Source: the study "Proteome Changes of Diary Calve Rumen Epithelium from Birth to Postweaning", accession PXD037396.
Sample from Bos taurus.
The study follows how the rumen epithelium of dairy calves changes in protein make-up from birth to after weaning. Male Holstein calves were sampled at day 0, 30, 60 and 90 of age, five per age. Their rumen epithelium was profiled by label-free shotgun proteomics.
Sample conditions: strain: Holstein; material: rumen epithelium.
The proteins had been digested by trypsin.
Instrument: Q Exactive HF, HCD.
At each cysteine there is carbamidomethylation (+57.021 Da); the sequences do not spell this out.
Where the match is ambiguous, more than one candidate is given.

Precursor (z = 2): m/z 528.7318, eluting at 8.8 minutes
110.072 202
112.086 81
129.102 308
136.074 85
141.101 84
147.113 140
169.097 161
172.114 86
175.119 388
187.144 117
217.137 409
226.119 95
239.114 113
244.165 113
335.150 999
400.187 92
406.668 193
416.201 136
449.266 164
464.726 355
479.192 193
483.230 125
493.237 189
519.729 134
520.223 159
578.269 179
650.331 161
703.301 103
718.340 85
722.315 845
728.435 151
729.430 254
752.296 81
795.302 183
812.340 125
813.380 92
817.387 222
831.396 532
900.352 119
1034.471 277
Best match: MLPDKDCR and a sodium ion in place of a proton (+21.982 Da), position not fixed by the fragments, good
Organism: Bos taurus | Precursor neutral mass: 1055.449 Da
Peak labels: 112.09 = immonium R-NH3, 175.12 = y(1), 217.14 = a(2), 335.15 = y(2), 406.67 = y(6)^2+, 479.19 = b(4), 519.73 = precursor-H2O^2+, 520.22 = precursor-NH3^2+, 578.27 = y(4), 722.32 = b(6), 795.30 = y(6)-NH3, 812.34 = y(6)